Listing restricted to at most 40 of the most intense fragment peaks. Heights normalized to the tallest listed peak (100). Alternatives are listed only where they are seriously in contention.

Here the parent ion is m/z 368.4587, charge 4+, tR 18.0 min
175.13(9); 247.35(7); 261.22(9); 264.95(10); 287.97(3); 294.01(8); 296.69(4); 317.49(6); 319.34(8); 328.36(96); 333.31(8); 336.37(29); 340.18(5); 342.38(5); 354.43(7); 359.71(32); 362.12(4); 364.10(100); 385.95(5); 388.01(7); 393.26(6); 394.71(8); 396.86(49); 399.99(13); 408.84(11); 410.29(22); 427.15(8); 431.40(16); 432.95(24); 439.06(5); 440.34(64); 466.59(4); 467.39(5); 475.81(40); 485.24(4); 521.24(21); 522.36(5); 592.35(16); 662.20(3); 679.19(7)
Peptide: (tmt)-YQASHPNLRR
Estimated confidence: 99%
Modified residues: a TMT 6/10/11-plex tag on the N-terminus
Monoisotopic mass: 1469.8054 Da
Share of listed intensity explained: 70%
Protein's organism: Mus musculus
Precursor neutral mass: 1469.806 Da
Residues whose order the peaks leave open: P6-R9
Peak identities: 175.13 is y1; 328.36 is y5++; 396.86 is y6++; 264.95 is y6+++; 440.34 is y7++; 294.01 is y7+++; 475.81 is y8++; 393.26 is b1; 521.24 is b2; 261.22 is b2++; 592.35 is b3; 408.84 is b5++; 432.95 is b9+++; 431.40 is y7-H2O++; 364.10 is precursor-H2O++++; 522.36 is b2 13C

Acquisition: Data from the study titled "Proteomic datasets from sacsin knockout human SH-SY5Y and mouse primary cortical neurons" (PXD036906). Species sampled: Mus musculus. The proteins had been digested by trypsin. The fragments were produced by CID. Fragment tolerance: 0.5 m/z.